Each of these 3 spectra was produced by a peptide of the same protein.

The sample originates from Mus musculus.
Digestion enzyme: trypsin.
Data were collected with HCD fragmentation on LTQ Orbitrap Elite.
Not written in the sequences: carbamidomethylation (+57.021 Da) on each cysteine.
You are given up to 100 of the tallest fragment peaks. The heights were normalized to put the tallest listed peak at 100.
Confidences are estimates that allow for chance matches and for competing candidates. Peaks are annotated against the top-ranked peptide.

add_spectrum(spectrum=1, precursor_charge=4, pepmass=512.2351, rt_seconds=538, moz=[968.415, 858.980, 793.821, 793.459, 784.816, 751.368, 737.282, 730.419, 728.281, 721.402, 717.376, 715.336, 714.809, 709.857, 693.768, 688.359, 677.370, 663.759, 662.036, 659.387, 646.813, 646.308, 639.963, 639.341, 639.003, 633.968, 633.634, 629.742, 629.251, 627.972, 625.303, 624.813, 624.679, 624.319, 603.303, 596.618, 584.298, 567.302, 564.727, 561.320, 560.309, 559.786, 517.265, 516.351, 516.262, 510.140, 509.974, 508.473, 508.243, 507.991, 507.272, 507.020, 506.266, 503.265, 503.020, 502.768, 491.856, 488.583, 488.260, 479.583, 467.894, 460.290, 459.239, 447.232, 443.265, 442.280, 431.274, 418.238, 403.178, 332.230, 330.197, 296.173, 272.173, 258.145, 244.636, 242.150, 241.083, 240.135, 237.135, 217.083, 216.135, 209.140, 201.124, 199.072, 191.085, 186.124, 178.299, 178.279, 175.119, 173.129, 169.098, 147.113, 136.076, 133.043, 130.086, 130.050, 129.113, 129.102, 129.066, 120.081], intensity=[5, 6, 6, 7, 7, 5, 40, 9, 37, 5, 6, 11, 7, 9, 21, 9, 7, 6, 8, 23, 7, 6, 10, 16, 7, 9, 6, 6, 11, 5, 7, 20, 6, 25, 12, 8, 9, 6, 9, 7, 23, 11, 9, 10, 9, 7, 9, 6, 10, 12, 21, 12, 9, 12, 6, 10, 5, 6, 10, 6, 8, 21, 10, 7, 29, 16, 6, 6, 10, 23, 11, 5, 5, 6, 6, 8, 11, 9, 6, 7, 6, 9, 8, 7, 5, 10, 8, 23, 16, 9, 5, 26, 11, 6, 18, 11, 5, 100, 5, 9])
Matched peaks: 147.113 = y1, 332.230 = y3, 460.290 = y4, 596.618 = y14 3+, 130.050 = b1, 968.415 = b7, 564.727 = b8 2+, 629.251 = b9 2+, 693.768 = b10 2+, 737.282 = b11 2+, 491.856 = b11 3+, 793.821 = b12 2+, 129.102 = y1-H2O, 130.086 = y1-NH3, 442.280 = y4-H2O, 443.265 = y4-NH3, 241.083 = b2-H2O, 728.281 = b11-H2O 2+, 784.816 = b12-H2O 2+, 120.081 = Imm-F, 133.043 = Imm-C(cam)
What it could be:
  [Acetyl]-SEFKCHHCEESLQGKK 0.99

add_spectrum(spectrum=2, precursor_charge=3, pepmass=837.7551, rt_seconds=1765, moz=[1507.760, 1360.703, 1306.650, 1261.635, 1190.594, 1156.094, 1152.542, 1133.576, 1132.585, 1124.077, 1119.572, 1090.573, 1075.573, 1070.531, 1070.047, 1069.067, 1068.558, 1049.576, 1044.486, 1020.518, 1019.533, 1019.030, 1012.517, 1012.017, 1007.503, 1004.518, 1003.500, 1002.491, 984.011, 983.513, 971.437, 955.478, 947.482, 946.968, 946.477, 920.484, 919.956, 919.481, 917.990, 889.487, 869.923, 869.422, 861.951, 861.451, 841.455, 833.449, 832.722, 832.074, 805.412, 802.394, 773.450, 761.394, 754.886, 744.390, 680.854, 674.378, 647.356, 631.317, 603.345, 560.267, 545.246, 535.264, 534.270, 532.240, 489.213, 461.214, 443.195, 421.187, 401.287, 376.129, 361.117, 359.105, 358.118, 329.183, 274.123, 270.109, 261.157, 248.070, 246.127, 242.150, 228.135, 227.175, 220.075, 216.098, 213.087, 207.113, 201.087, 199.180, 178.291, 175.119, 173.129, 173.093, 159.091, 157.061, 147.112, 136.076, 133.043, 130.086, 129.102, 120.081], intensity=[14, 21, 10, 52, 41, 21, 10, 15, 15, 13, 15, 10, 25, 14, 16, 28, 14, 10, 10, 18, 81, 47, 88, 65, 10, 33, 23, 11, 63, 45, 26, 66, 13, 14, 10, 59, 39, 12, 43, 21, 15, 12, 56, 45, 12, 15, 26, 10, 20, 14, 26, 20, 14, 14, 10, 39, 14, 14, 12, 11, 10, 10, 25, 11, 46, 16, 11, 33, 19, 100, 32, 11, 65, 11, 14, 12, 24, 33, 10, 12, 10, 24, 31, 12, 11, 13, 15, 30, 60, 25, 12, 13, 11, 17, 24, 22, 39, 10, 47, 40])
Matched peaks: 147.112 = y1, 261.157 = y2, 421.187 = y3, 534.270 = y4, 647.356 = y5, 761.394 = y6, 889.487 = y7, 1004.518 = y8, 1190.594 = y9, 1261.635 = y10, 631.317 = y10 2+, 1360.703 = y11, 680.854 = y11 2+, 1507.760 = y12, 869.422 = y14 2+, 919.956 = y15 2+, 955.478 = y16 2+, 1012.017 = y17 2+, 1068.558 = y18 2+, 1132.585 = y19 2+, 248.070 = b2, 376.129 = b3, 489.213 = b4, 129.102 = y1-H2O, 130.086 = y1-NH3, 946.477 = y16-H2O 2+, 946.968 = y16-NH3 2+, 1003.500 = y17-NH3 2+, 1124.077 = y19-NH3 2+, 358.118 = b3-H2O, 359.105 = b3-NH3, 133.043 = a1, 220.075 = a2, 461.214 = a4, 832.074 = precursor-NH3 3+, 173.093 = internal AT, 199.180 = internal LL-CO, 216.098 = internal SQ, 227.175 = internal LL, 228.135 = internal NI, 242.150 = internal QL, 246.127 = internal LC-CO, 274.123 = internal LC, 329.183 = internal SQL, 120.081 = Imm-F, 159.091 = Imm-W, 869.923 = y14 2+ iso1, 1012.517 = y17 2+ iso1, 1069.067 = y18 2+ iso1
What it could be:
  CSQLLATETFVAWDKNILCNK 0.90

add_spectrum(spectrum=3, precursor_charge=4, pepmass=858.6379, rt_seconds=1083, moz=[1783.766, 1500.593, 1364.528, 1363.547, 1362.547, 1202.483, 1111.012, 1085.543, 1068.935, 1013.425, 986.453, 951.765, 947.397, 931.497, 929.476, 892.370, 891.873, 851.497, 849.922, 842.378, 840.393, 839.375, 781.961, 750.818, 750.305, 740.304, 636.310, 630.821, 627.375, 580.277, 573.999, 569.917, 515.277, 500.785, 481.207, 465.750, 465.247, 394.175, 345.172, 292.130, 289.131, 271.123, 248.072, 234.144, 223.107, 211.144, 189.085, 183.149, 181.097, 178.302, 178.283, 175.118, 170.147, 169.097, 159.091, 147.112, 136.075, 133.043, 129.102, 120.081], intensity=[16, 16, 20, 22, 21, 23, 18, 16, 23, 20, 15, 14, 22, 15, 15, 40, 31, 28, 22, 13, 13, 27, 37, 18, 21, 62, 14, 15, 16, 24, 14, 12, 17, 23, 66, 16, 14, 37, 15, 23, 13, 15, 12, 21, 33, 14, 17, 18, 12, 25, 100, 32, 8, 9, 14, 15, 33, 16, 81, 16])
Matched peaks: 147.112 = y1, 234.144 = y2, 394.175 = y3, 481.207 = y4, 580.277 = y5, 740.304 = y6, 839.375 = y7, 986.453 = y8, 1362.547 = y11, 750.305 = y12 2+, 891.873 = y14 2+, 1013.425 = y16 2+, 1202.483 = y19 2+, 289.131 = b2, 929.476 = b9, 465.247 = b9 2+, 129.102 = y1-H2O, 947.397 = y15-NH3 2+, 1068.935 = y17-NH3 2+, 271.123 = b2-H2O, 630.821 = b12-H2O 2+, 133.043 = a1, 183.149 = internal PI-CO, 189.085 = internal TS, 211.144 = internal PI, 248.072 = internal SC, 292.130 = internal YQ, 120.081 = Imm-F, 136.075 = Imm-Y, 159.091 = Imm-W, 465.750 = b9 2+ iso1, 892.370 = y14 2+ iso1, 1363.547 = y11 iso1
What it could be:
  CKKPITSGGVSYQDQPWHSECFVCVSCSK 0.99

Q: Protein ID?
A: Four and a half LIM domains 4 (Fhl4, Q8CDC8).

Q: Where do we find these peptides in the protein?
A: SEFKCHHCEESLQGKK (2-17), CSQLLATETFVAWDKNILCNK (70-90), CKKPITSGGVSYQDQPWHSECFVCVSCSK (164-192).

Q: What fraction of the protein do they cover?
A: The covered part amounts to 66 of 279 residues (24%).